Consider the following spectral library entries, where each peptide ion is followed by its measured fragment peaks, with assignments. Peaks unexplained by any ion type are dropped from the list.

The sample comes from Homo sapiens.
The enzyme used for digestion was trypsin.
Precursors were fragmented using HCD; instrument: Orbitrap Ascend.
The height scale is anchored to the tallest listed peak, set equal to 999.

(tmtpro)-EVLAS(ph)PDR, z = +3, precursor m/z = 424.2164
157.108(11) "y1-H2O"|158.092(37) "y1-NH3"|175.119(349) "y1"
194.103(61) "y3++"|213.086(13) "int PD"|228.613(30) "y4-H3PO4++"
239.042(17) "int AS(ph)"|264.132(82) "y5-H3PO4++"|273.119(32) "y2-NH3"
290.145(81) "y2"|305.214(53) "whole tag"|370.171(35) "y3-NH3"
387.198(291) "y3"|406.261(105) "a1"|434.256(999) "b1"
456.219(217) "y4-H3PO4"|505.330(168) "a2"|515.315(24) "b2-H2O"
527.256(897) "y5-H3PO4"|533.325(823) "b2"|536.186(15) "y4-H2O"
554.196(23) "y4"|618.414(29) "a3"|625.233(33) "y5"
640.340(147) "y6-H3PO4"|646.409(168) "b3"
Est. probability: 99%

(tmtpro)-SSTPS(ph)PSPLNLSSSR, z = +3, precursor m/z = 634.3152
175.119(58) "y1"|183.149(214) "int PL-CO"|211.144(74) "int PL"
265.058(52) "int PS(ph)"|323.171(36) "y6-H2O++"|325.187(99) "int PLN"
349.183(52) "y3"|392.246(114) "b1"|436.214(212) "y4"
437.242(350) "y8++"|461.267(62) "b2-H2O"|479.278(187) "b2"
529.285(34) "y10++"|549.299(160) "y5"|552.331(173) "a3"
562.315(203) "b3-H2O"|580.326(858) "b3"|601.657(35) "p-H3PO4+++"
612.322(41) "y12-H3PO4++"|646.314(40) "y6-NH3"|663.341(544) "y6"
746.400(190) "b5-H3PO4"|776.425(243) "y7"|856.450(45) "y8-NH3"
873.477(999) "y8"|930.485(124) "b7-H3PO4"|960.509(383) "y9"
1010.450(69) "b7-H2O"|1057.562(129) "y10"|1126.583(32) "y11-H3PO4"
1223.637(46) "y12-H3PO4"
Est. probability: 99%

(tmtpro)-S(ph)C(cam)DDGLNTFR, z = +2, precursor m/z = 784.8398
120.081(16) "immonium F"|158.092(19) "y1-NH3"|175.119(60) "y1"
305.160(13) "y2-NH3"|305.214(25) "whole tag"|322.187(14) "y2"
406.208(12) "y3-NH3"|423.235(15) "y3"|520.251(14) "y4-NH3"
537.277(18) "y4"|649.293(32) "b3-H3PO4"|689.373(16) "y6-H2O"
690.353(15) "y6-NH3"|707.382(282) "y6"|735.850(999) "p-H3PO4++"
764.320(72) "b4-H3PO4"|775.835(17) "p-H2O++"|804.399(11) "y7-H2O"
821.341(24) "b5-H3PO4"|822.409(109) "y7"|862.297(12) "b4"
934.426(22) "b6-H3PO4"|937.433(11) "y8"|1048.464(20) "b7-H3PO4"
1097.467(41) "y9"
Est. probability: 99%